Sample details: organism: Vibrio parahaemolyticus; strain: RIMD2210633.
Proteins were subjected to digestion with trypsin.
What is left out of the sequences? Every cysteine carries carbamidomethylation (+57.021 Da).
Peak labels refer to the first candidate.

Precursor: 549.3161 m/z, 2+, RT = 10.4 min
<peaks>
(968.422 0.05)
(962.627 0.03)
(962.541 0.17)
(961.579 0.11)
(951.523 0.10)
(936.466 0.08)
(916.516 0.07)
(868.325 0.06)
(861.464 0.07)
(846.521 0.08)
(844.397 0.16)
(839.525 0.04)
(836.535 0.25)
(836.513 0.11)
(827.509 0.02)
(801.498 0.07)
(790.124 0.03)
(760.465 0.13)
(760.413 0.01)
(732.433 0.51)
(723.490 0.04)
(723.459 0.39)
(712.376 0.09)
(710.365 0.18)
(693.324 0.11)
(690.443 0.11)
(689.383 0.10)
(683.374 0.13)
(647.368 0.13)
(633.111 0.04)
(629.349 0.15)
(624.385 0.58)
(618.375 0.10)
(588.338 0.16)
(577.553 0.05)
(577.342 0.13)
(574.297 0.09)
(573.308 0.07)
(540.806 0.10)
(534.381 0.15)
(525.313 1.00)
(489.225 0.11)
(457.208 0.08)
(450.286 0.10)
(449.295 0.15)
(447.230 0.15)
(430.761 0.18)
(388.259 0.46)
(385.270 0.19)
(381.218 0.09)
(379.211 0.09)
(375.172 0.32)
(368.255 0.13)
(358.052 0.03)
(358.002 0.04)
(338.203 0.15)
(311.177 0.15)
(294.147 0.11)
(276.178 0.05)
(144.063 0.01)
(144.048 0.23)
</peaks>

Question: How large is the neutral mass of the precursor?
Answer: 1096.618 Da = 2 × (m/z − 1.00728).

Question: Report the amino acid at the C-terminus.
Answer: It is lysine (K).

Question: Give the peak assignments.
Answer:
y3 388.259
y4 525.313
y5 624.385
y6 723.459
y7 836.535
b3 375.172
b5 573.308
b6 710.365
b8 951.523
b4-NH3 457.208
p-NH3++ 540.806
internal-HLQ 379.211

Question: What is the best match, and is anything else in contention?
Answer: M[Oxidation]NLVVHLQK
ID confidence: 99%
Could also be: none found